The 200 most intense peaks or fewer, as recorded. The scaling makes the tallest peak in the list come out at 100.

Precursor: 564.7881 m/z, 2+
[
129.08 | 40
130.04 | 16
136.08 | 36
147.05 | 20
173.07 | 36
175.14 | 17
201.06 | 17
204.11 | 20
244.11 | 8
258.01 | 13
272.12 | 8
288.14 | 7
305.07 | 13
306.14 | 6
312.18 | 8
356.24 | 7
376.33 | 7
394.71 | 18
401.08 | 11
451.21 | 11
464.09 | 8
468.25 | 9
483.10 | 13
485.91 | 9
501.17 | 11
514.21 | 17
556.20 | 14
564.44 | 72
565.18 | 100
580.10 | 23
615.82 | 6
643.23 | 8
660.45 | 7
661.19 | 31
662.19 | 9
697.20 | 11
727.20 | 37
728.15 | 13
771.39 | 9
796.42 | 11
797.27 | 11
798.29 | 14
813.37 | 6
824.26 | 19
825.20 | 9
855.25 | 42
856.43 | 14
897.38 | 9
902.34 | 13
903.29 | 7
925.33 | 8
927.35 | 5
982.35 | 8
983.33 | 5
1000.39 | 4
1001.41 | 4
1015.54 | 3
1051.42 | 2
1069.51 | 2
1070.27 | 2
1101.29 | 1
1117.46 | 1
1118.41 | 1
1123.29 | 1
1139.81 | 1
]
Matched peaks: 147.05: y1 +K; 204.11: y2 +G; 305.07: y3 +T; 468.25: y4 +Y; 401.08: b3 +RED; 514.21: b4 +L; 661.19: b5 +F; 824.26: b6 +Y; 925.33: b7 +T; 982.35: b8 +G; 288.14: y3-17; 451.21: y4-17; 643.23: b5-18; 258.01: a2; 897.38: a7; 129.08: a1 or y1-18; 136.08: imm. Y; 662.19: b5 13C; 825.20: b6 13C; 983.33: b8 13C
Candidate: REDLFYTGK 0.99
Modifications: none | Theoretical neutral mass: 1127.5611 Da | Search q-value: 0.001 | Observed mass: 1127.562 Da | Order not fixed by the main ion series: R1-D3

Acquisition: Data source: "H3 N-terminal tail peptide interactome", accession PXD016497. The sample is from Xenopus laevis. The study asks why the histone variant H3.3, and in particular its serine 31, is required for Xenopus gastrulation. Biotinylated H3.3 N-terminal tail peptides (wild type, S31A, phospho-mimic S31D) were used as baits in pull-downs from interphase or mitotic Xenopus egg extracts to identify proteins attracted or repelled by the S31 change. Sample details: material: egg extract; extract: biotinylated H3.3 N-terminal tail peptide pull-down, streptavidin beads. The proteins were cleaved with trypsin. Instrument used: Orbitrap Fusion. Fragmentation used: HCD. Fragment masses are of low resolution, good to about 0.5 m/z.